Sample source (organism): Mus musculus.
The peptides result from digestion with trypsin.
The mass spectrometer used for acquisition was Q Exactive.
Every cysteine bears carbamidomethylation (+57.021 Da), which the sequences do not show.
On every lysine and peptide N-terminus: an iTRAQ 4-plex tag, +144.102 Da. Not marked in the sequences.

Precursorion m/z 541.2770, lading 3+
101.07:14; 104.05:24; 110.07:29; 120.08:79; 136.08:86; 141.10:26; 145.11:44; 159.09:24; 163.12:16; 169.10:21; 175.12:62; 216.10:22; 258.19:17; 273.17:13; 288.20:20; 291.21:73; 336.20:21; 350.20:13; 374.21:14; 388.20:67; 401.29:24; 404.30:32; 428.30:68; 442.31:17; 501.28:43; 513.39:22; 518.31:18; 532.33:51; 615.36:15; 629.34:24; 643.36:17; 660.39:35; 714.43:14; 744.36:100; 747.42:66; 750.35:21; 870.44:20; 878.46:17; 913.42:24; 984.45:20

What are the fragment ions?
y1 +R 175.12
y2 +L 288.20
y3 +I 401.29
y4 +M 532.33
y5 +Q 660.39
y6 +S 747.42
y6++ 374.21
y7 +M 878.46
b1 +Q 273.17
b2 +D 388.20
b3 +L 501.28
b4 +Q 629.34
b5 +D 744.36
y5-NH3 643.36
internal SQ 216.10
imm Q 101.07
imm M 104.05
tag ion 145.11

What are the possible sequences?
#1 QDLQDMSQMILR (99%)

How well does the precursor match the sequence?
Against the calculated m/z of 541.2768, the error is +0.4 ppm.

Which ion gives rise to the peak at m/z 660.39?
The ion observed at m/z 660.39 is y5. It represents the last 5 residues (QMILR), charge 1+.

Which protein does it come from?
Protein-arginine deiminase type-2 (Padi2, Q08642), residues 184 to 195.